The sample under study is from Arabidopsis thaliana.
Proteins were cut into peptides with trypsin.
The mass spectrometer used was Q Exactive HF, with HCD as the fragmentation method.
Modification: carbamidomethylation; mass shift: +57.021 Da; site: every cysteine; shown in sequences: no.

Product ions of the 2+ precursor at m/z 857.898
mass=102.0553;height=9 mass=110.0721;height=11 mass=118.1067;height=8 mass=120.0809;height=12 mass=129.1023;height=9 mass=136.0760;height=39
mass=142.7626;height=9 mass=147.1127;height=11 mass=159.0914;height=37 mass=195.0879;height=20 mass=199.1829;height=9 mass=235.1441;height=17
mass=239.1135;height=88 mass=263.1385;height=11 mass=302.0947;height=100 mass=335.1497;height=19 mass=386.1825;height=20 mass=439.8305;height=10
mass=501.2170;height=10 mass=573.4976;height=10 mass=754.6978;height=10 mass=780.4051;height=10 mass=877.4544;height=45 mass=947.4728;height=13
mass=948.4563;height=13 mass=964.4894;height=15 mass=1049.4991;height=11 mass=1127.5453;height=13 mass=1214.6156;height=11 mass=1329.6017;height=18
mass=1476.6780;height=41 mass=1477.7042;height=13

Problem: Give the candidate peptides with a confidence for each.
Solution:
- THFDSYSPPDFFVR: 0.99

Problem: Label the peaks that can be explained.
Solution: 780.4051 [y6] | 877.4544 [y7] | 964.4894 [y8] | 1127.5453 [y9] | 1329.6017 [y11] | 1476.6780 [y12] | 239.1135 [b2] | 386.1825 [b3] | 110.0721 [Imm-H] | 120.0809 [Imm-F] | 136.0760 [Imm-Y]

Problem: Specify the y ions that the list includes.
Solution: y6, y7, y8, y9, y11 and y12.

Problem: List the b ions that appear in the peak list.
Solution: b2 and b3.

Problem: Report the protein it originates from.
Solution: Phosphoinositide phospholipase C 4 (PLC4, Q944C1), residues 487 to 500 (shared; other genes: 2).